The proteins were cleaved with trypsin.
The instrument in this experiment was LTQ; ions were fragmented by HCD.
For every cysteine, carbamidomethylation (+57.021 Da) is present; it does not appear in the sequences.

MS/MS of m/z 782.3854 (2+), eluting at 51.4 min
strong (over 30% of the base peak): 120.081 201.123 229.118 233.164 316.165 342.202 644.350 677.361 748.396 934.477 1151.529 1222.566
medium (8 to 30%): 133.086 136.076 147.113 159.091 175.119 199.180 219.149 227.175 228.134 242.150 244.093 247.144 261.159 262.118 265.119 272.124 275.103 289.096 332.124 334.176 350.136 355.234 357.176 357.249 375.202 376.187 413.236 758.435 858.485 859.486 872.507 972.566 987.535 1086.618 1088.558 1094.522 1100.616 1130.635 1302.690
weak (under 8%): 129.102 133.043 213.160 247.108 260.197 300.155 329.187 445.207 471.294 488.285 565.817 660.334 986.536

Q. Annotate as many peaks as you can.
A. 175.119 y1, 677.361 y5, 748.396 y6, 934.477 y7, 1151.529 y9, 1222.566 y10, 229.118 b2, 342.202 b3, 413.236 b4, 660.334 y5-NH3, 201.123 a2, 199.180 int LL-CO, 227.175 int LL, 242.150 int LAG, 289.096 int AGC, 355.234 int LLAG, 133.043 C(cam) immonium, 136.076 Y immonium, 159.091 W immonium

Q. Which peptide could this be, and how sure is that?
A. DLLAGCWAPYLER
Confidence in the match: very strong, 99%
Alternatives: n/a

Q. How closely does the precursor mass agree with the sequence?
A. The theoretical value, m/z 782.3849, yields a relative error of +0.7 ppm.

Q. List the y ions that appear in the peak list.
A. y1, y5, y6, y7, y9 and y10.

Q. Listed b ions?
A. b2, b3 and b4.